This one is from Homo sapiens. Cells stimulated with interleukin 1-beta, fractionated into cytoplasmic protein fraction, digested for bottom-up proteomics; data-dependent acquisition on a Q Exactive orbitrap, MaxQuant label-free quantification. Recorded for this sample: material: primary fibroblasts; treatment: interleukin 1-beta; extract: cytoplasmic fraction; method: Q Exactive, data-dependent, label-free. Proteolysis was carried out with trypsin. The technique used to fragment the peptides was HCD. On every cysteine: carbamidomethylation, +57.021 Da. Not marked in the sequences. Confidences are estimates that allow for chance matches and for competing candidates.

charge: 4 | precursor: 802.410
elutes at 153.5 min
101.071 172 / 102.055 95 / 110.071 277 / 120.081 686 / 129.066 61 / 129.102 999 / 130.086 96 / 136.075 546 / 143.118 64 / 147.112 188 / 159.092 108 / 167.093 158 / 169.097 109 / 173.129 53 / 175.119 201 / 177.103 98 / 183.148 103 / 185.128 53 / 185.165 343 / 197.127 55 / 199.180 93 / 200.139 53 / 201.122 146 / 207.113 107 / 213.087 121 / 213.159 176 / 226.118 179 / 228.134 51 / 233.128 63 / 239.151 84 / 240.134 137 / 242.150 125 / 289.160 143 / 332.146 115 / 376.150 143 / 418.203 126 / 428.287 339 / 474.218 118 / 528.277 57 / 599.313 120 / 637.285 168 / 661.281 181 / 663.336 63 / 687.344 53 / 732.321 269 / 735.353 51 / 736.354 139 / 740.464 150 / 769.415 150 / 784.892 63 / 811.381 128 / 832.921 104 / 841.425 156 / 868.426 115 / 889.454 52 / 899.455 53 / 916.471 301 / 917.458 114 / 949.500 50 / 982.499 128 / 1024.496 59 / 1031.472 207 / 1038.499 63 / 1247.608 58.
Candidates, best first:
#1 KQQDVLGFLEANKIGFEEKDIAANEENR at M+1 0.90
PTMs: none | Share of listed intensity explained: 33% | Backbone bonds with an ion: 12 of 27 | From protein: Adapter SH3BGRL (SH3BGRL, O75368) | Organism: Homo sapiens | Neutral mass: 3205.611 Da (M+1 peak)
What each peak is: immonium Q 101.071, immonium E 102.055, b2-H2O(2+) 120.081, y1 175.119, b2-H2O 239.151, b2-NH3 240.134, y2 289.160, y3 418.203, b5 599.313, y5 661.281, b12-H2O(2+) 663.336, y6 732.321, b7 769.415, y14(2+) 811.381, b8-NH3 899.455, b8 916.471, y18(2+) 1024.496, y9 1031.472, y22(2+) 1247.608